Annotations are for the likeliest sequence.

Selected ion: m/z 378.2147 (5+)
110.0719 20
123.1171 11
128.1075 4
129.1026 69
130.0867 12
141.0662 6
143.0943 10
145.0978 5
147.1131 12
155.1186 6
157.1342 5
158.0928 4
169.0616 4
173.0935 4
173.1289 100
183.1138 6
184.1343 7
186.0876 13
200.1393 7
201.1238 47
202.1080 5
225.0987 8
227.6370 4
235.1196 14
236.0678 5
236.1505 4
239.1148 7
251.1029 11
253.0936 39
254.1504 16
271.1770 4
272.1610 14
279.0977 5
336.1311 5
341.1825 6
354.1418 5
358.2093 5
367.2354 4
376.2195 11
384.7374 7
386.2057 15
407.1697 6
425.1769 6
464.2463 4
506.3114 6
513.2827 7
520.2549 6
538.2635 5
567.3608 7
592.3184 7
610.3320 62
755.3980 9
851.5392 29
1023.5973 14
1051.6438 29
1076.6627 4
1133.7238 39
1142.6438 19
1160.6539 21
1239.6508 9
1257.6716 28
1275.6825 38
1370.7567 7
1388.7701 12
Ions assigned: 110.07 = imm H, 129.10 = y1-H2O, 130.09 = y1-NH3, 145.10 = int. TA-CO, 147.11 = y1, 158.09 = int. AN-CO, 173.09 = int. TA, 173.13 = a2, 183.11 = b2-H2O, 186.09 = int. AN, 201.12 = b2, 225.10 = int. DH-CO, 235.12 = int. PH, 239.11 = int. HT, 253.09 = int. DH, 254.15 = b3-H2O, 272.16 = b3, 336.13 = int. DHT-H2O, 354.14 = int. DHT, 358.21 = y3-H2O, 376.22 = y3, 386.21 = b4, 425.18 = int. DHTA, 513.28 = y4, 592.32 = y5-H2O, 610.33 = y5, 1023.60 = y9, 1142.64 = y10-H2O, 1160.65 = y10, 1257.67 = y11-H2O, 1275.68 = y11, 1370.76 = y12-H2O, 1388.77 = y12
Match: SLANIIDHTALKPHTQK, probability 99%
Mods: none
Chemical formula: C83H139N25O25
Matched intensity: 71%
Cleavages seen: 11 of 16
From protein: Deoxyribose-phosphate aldolase (deoC, P39121)
Position in protein: 2-18
Organism: Bacillus subtilis
Neutral mass: 1886.037 Da

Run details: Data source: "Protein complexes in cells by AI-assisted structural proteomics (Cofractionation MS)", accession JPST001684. Organism of origin: Bacillus subtilis subsp. subtilis str. 168. Sample details: strain: 168. Proteins were subjected to digestion with trypsin. The spectra were recorded on Q Exactive.